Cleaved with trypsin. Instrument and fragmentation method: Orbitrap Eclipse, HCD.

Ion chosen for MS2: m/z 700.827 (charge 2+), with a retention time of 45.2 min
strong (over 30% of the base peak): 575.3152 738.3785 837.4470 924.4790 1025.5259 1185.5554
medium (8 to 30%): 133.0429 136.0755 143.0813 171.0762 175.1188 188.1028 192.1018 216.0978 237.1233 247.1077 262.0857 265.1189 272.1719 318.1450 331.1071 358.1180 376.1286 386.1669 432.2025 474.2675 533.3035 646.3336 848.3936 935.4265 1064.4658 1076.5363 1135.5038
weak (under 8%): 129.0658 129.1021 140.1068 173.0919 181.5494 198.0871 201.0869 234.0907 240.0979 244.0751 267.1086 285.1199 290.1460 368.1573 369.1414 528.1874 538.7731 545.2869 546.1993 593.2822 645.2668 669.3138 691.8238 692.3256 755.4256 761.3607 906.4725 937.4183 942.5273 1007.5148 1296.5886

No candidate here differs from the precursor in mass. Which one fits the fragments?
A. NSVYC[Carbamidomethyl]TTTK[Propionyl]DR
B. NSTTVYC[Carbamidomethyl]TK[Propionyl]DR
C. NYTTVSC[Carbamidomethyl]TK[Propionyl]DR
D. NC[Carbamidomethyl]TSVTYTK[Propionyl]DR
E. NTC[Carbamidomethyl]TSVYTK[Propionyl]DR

Which one? E, NTC[Carbamidomethyl]TSVYTK[Propionyl]DR.

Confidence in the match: 90%
Fragment assignments:
m/z 133.0429: C(cam) immonium
m/z 136.0755: Y immonium
m/z 175.1188: y1
m/z 188.1028: a2
m/z 198.0871: b2-H2O
m/z 216.0978: b2
m/z 234.0907: internal-TC[Carbamidomethyl]-CO
m/z 237.1233: internal-YT-CO
m/z 244.0751: internal-TC[Carbamidomethyl]-H2O
m/z 247.1077: internal-YT-H2O
m/z 262.0857: internal-TC[Carbamidomethyl]
m/z 265.1189: internal-YT
m/z 290.1460: y2
m/z 358.1180: b3-H2O
m/z 376.1286: b3
m/z 474.2675: y3
m/z 546.1993: b5-H2O
m/z 575.3152: y4
m/z 593.2822: y9 2+
m/z 645.2668: b6-H2O
m/z 691.8238: parent-H2O 2+
m/z 692.3256: parent-H2O 2+ 13C
m/z 738.3785: y5
m/z 837.4470: y6
m/z 906.4725: y7-H2O
m/z 924.4790: y7
m/z 1007.5148: y8-H2O
m/z 1025.5259: y8
m/z 1185.5554: y9